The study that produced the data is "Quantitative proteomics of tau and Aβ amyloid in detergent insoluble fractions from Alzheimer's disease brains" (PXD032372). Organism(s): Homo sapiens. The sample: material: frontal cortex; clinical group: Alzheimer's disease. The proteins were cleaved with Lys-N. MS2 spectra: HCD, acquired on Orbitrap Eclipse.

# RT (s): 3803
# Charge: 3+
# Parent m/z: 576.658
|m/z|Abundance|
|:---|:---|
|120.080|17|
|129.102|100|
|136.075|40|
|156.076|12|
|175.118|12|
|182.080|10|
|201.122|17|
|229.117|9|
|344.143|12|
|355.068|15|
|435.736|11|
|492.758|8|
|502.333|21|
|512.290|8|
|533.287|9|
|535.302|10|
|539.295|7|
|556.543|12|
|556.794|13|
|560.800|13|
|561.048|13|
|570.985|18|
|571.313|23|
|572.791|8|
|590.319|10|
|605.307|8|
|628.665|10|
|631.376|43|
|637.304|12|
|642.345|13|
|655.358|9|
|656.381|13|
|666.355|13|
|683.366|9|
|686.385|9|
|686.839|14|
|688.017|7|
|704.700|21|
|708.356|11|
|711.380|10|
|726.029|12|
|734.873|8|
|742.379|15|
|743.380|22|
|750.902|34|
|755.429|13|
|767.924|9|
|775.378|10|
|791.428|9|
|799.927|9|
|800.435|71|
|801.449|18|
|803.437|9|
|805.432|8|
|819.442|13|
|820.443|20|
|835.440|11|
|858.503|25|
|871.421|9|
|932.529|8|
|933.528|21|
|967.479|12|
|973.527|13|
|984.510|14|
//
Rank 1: KVEREIDGGLETLRL
Match probability: 99%
Formula: C74H130N22O25
Explained intensity: 30%
From protein: Electron transfer flavoprotein subunit beta (ETFB, P38117)
Position in protein: 161-175
Protein's organism: Homo sapiens
Fragment ions: 502.333 = y4; 631.376 = y5; 858.503 = y8; 973.527 = y9; 686.385 = y12^2; 750.902 = y13^2; 800.435 = y14^2; 435.736 = b7^2; 984.510 = b9; 492.758 = b9^2; 535.302 = y10-17^2; 791.428 = y14-18^2; 967.479 = b9-17; 605.307 = b11-17^2; 570.985 = parent-17^3